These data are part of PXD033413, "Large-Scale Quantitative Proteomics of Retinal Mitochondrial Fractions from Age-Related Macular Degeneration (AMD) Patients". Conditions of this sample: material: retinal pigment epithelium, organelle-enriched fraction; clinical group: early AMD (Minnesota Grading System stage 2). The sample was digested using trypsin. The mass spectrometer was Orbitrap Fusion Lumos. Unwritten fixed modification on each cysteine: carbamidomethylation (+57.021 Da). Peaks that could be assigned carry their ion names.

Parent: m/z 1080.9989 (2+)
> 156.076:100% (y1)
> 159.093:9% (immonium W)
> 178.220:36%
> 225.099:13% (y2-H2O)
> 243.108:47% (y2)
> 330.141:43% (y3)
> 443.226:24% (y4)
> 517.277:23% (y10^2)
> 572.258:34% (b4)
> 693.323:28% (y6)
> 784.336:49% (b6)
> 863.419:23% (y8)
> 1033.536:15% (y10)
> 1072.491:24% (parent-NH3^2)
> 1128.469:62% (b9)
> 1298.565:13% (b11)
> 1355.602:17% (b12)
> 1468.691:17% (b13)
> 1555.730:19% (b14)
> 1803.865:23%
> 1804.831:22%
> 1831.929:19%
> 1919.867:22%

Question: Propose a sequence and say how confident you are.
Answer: NWRDPDQTDGLGLSYLSSH, 0.99

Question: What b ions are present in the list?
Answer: b4, b6, b9, b11, b12, b13 and b14.

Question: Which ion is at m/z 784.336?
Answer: m/z 784.336 corresponds to b6, i.e. the first 6 residues (NWRDPD), charge 1+.

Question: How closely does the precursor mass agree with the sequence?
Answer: Calculated m/z: 1081.0009; error: -1.8 ppm.